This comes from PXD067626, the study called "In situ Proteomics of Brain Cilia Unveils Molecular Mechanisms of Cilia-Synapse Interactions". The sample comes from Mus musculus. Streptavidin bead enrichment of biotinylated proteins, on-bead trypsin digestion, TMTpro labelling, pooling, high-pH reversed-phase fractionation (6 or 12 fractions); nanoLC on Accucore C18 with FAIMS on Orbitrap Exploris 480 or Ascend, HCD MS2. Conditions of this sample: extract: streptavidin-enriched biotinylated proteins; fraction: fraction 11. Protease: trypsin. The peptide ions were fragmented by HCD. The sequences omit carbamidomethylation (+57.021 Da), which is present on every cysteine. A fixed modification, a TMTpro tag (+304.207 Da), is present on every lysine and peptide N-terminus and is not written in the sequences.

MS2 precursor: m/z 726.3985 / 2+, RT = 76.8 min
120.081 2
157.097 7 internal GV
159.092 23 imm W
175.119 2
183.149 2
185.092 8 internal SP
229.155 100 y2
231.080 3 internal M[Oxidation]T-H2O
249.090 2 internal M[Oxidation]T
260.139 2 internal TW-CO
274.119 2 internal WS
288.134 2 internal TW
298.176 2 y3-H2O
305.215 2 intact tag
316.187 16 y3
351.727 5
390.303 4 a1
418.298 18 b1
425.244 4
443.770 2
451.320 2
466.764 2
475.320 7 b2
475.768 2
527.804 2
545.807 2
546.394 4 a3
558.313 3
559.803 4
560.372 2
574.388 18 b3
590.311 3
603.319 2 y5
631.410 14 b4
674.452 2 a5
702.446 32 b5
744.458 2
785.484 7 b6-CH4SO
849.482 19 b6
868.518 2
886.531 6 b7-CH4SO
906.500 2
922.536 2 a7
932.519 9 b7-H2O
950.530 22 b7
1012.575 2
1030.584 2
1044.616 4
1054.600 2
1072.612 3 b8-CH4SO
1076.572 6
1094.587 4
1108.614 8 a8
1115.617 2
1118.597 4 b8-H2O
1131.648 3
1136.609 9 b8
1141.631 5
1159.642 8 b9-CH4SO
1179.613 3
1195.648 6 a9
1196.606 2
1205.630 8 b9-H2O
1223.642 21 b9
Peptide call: IGVGAM[Oxidation]TWSPL (confidence 99%)
Modifications: oxidation on M6
Chemical formula: C60[13C]7H107N13[15N]2O18S
Theoretical neutral mass: 1450.7815 Da
Mass error: +0.7 ppm
Intensity explained: 84%
Observed mass: 1450.782 Da